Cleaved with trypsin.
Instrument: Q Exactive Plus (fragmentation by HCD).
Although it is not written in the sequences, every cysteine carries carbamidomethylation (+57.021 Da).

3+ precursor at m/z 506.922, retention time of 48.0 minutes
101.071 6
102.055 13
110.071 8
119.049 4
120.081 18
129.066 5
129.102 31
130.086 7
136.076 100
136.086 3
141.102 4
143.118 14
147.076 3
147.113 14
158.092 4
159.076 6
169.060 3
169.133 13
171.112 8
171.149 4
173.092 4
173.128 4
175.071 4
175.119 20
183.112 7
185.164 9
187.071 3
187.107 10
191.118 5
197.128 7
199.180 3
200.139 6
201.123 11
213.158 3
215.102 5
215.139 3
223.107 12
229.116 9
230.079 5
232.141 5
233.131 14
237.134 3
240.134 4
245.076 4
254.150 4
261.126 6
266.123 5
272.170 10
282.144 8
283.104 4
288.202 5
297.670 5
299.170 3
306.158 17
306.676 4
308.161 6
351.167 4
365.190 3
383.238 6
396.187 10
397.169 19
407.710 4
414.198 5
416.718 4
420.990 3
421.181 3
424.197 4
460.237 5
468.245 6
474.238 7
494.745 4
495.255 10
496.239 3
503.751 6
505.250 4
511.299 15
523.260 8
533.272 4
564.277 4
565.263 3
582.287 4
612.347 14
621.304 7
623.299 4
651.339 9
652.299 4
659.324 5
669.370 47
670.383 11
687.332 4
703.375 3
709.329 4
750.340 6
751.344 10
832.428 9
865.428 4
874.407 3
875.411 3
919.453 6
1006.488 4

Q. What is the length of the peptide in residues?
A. Peptide length = 15 residues.

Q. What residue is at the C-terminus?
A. Lysine, symbol K.

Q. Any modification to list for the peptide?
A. No, there is none to report.

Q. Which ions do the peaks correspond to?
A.
147.113: y1 +K
383.238: y3 +HV
511.299: y5 +GA
612.347: y6 +T
306.676: y6++
669.370: y7 +G
832.428: y8 +Y
416.718: y8++
919.453: y9 +S
460.237: y9++
1006.488: y10 +S
503.751: y10++
299.170: b3 +QGL
414.198: b4 +D
687.332: b7 +VSS
129.102: y1-H2O
130.086: y1-NH3
297.670: y6-H2O++
407.710: y8-H2O++
494.745: y10-H2O++
169.060: b2-NH3
282.144: b3-NH3
396.187: b4-H2O
397.169: b4-NH3
495.255: b5-H2O
496.239: b5-NH3
582.287: b6-H2O
101.071: a1
158.092: a2
129.066: int GA
143.118: int GL-CO
147.076: int SS-CO
159.076: int GT
171.112: int GL
175.071: int SS
187.107: int VS
201.123: int LD-CO
215.102: int DV
229.116: int LD
237.134: int HV
266.123: int GAH
365.190: int GAHV
110.071: immonium H
136.076: immonium Y

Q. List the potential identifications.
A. QGLDVSSYGTGAHVK
Confidence in the match: very strong

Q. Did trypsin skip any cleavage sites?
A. No site was missed.

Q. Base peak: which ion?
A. m/z 136.076 is immonium Y: the immonium ion of tyrosine.